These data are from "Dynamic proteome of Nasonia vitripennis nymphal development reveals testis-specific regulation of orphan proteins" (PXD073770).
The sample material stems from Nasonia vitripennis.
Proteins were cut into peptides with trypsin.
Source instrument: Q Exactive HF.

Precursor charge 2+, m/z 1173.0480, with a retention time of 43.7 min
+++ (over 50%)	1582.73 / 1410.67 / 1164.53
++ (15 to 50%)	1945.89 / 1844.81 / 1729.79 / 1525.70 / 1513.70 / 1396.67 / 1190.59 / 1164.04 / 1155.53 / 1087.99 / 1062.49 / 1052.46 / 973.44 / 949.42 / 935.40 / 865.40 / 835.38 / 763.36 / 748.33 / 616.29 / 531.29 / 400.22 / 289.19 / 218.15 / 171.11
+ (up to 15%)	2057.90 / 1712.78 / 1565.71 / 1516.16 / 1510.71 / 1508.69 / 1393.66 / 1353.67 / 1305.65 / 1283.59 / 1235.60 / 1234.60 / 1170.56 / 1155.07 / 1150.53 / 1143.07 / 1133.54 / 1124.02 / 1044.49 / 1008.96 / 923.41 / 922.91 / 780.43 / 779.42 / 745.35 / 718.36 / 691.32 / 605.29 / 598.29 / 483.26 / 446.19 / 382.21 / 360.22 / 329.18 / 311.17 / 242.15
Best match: VAASATDFGN(deam)GYKLNSGC(cam)GNAAAK (confident)
Modified residues: deamidation on N10 and carbamidomethylation on C18
Monoisotopic mass: 2344.0754 Da
Precursor error: +2.6 ppm
Matched intensity: 83%
Organism: Nasonia vitripennis
Neutral mass: 2344.081 Da
Residues the ladder does not order: V1-A2, G19-N20, A23-K24
Assigned peaks: {"y2 +AK": 218.15, "y3 +A": 289.19, "y4 +A": 360.22, "y6 +GN": 531.29, "y7 +C(cam)": 691.32, "y8 +G": 748.33, "y9 +S": 835.38, "y10 +N": 949.42, "y11 +L": 1062.49, "y12 +K": 1190.59, "y13 +Y": 1353.67, "y14 +G": 1410.67, "y15 +N(deam)": 1525.70, "y16 +G": 1582.73, "y17 +F": 1729.79, "y17++": 865.40, "y18 +D": 1844.81, "y18++": 922.91, "y19 +T": 1945.89, "y19++": 973.44, "y20++ +A": 1008.96, "y21++ +S": 1052.46, "y22++ +A": 1087.99, "b2 +VA": 171.11, "b3 +A": 242.15, "b4 +S": 329.18, "b5 +A": 400.22, "b7 +TD": 616.29, "b8 +F": 763.36, "b10 +GN(deam)": 935.40, "b13 +GYK": 1283.59, "b14 +L": 1396.67, "b15 +N": 1510.71, "y11-H2O": 1044.49, "y14-NH3": 1393.66, "y15-NH3": 1508.69, "y16-NH3": 1565.71, "y17-NH3": 1712.78, "b4-H2O": 311.17, "b5-H2O": 382.21, "b6-H2O": 483.26, "b7-H2O": 598.29, "b8-H2O": 745.35, "prec-H2O++": 1164.04, "prec-NH3++": 1164.53, "y18++ iso1": 923.41}